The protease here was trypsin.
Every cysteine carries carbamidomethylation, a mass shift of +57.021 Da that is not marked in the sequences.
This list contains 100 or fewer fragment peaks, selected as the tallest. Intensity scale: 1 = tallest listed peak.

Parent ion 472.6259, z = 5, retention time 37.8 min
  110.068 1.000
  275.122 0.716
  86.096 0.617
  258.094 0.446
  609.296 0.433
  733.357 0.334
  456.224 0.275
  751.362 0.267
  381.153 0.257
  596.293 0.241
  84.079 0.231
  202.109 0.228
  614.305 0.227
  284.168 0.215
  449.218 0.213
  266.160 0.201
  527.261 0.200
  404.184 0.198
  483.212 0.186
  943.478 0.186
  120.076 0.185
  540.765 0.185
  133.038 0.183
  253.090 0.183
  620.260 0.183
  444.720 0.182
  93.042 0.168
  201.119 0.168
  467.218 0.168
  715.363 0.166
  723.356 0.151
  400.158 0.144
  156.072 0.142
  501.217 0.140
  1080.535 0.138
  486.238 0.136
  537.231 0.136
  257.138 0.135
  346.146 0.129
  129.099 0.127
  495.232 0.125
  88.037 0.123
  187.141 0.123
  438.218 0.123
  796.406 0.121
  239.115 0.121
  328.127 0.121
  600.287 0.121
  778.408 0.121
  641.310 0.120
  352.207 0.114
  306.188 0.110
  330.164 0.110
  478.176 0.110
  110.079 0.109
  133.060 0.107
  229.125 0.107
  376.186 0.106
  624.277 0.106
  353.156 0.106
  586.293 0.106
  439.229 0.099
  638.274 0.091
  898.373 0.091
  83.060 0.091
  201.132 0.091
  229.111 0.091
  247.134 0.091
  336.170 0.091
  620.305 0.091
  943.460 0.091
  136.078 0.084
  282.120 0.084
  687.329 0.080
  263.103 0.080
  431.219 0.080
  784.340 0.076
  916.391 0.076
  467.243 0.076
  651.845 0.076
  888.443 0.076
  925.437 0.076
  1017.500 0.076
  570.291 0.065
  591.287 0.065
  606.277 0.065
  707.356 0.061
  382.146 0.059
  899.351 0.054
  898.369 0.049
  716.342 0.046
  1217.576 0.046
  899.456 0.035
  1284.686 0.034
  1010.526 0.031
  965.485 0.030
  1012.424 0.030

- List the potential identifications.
  HHFDTIHTLDILDCNAGDHK
ID confidence: near certain, 99%

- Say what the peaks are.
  {"y2": 284.168, "y4": 456.224, "y5": 527.261, "y6": 641.310, "y8": 916.391, "b2": 275.122, "b4": 537.231, "b5": 638.274, "b6": 751.362, "b6++": 376.186, "b7": 888.443, "b7++": 444.720, "b8++": 495.232, "b10": 1217.576, "b10++": 609.296, "y2-H2O": 266.160, "y4-H2O": 438.218, "y6-NH3": 624.277, "y7-NH3": 784.340, "y8-H2O": 898.369, "y8-NH3": 899.351, "y9-NH3": 1012.424, "y11-H2O++": 620.305, "b3-H2O": 404.184, "b5-H2O": 620.260, "b6-H2O": 733.357, "b8-H2O++": 486.238, "b10-H2O++": 600.287, "b16-H2O++": 943.460, "a1": 110.068, "a2": 247.134, "a6": 723.356, "int(LD)": 229.125, "int(HT)": 239.115, "int(FD)": 263.103, "int(DTI)": 330.164, "int(TIH)": 352.207, "int(AGDH)": 381.153, "int(HFDT)": 501.217, "imm(K-NH3)": 84.079, "imm(L/I)": 86.096}

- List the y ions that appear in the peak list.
  y2, y4, y5, y6 and y8.

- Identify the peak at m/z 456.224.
  At m/z 456.224 the ion is y4, which denotes the last 4 residues (GDHK), charge 1+.

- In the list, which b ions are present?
  b2, b4, b5, b6, b7, b8 and b10.

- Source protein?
  Saccharopine dehydrogenase (B0X64_08450, A0A2A6UY84, Helicobacter pylori), residues 157 to 176; number of other genes with the same peptide: 39.